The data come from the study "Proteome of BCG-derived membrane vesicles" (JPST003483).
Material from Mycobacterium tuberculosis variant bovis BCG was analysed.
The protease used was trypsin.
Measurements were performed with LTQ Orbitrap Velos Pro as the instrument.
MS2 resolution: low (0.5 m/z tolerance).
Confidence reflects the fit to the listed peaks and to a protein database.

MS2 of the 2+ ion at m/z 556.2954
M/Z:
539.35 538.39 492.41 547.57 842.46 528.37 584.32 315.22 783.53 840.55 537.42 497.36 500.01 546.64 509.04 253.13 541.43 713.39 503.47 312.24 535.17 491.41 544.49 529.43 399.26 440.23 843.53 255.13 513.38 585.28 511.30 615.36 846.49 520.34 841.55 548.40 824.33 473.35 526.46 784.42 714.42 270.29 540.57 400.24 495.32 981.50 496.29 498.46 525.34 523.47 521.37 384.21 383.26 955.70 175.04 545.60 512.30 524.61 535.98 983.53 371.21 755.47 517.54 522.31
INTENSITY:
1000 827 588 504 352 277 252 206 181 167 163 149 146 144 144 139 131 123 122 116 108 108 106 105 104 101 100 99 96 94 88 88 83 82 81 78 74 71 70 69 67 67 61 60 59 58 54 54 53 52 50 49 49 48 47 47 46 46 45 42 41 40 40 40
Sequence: IREESPAGPR (prob. 99%)
Modifications: none; Molecular formula: C46H78N16O16; Calculated mass: 1110.5782 Da; Matched intensity: 42%; Bond coverage: 9 of 9; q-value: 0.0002; Protein match: Uncharacterized protein ORF4 (ORF4, Q9XB10); Protein positions: 848-857; Protein's organism: Mycobacterium tuberculosis; Neutral mass: 1110.576 Da; Residues whose order the peaks leave open: none
Fragment ions: 175.04: y1; 253.13: b2-NH3; 255.13: y2-NH3; 270.29: b2; 312.24: y3-NH3; 371.21: a3; 383.26: y4-NH3; 399.26: b3; 400.24: y4; 497.36: y5; 498.46: y5 iso1; 500.01: y9(2+); 511.30: b4-NH3; 528.37: b4; 529.43: b4 iso1; 547.57: precursor-H2O(2+); 584.32: y6; 585.28: y6 iso1; 615.36: b5; 713.39: y7; 714.42: y7 iso1; 755.47: a7; 783.53: b7; 784.42: b7 iso1; 840.55: b8; 841.55: b8 iso1; 842.46: y8; 843.53: y8 iso1; 981.50: y9-NH3